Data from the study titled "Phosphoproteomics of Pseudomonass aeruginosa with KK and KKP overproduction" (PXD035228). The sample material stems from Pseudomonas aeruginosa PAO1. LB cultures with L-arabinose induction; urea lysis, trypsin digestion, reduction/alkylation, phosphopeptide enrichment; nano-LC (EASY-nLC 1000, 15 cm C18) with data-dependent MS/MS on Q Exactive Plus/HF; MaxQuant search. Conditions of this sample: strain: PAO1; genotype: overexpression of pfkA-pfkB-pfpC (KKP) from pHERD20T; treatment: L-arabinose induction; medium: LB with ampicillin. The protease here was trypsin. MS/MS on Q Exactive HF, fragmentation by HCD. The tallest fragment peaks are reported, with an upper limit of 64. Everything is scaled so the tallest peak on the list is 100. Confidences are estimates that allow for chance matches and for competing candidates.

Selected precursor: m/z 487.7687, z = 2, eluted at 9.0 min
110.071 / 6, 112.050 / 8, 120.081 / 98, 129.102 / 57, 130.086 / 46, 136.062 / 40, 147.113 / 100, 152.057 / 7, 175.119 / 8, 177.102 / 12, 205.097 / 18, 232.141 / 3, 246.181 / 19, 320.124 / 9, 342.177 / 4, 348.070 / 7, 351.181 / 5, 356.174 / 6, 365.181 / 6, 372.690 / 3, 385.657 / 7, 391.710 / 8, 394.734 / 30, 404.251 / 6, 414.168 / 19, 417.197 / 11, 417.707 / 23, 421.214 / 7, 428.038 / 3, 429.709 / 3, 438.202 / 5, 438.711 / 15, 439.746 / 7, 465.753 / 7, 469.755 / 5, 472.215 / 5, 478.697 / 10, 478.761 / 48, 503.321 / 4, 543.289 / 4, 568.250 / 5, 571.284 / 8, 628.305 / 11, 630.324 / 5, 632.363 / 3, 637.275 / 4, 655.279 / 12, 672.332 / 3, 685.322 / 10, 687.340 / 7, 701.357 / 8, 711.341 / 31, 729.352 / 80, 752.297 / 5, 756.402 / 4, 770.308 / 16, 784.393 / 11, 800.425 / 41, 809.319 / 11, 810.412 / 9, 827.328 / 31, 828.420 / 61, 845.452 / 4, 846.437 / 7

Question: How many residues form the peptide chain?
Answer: It has 9 residues.

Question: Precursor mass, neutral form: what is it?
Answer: 973.523 Da = 2 × (m/z − 1.00728).

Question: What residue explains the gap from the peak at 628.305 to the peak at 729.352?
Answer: The residue mass of threonine (T) is 101.048, which matches the gap of 101.047.

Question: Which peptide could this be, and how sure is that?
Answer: ADREVGTVK
Confidence in the match: 0.99

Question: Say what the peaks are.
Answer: y1 147.113 | b7 729.352 | b8 828.420 | y1-H2O 129.102 | p-H2O++ 478.761 | y1-NH3 130.086 | a8 800.425 | b7-H2O 711.341 | y7++ 394.734 | y2 246.181 | b6 628.305 | b8-H2O 810.412 | a7 701.357 | b5 571.284 | b7++ 365.181 | y4 404.251 | b7-H2O++ 356.174 | b4 472.215 | y5 503.321 | a5 543.289 | y6 632.363

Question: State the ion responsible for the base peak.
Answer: The peak at m/z 147.113 is assigned to y1, which represents the last residue (K), charge 1+.

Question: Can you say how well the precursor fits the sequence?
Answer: We calculate m/z 487.7669, so the error is +3.7 ppm.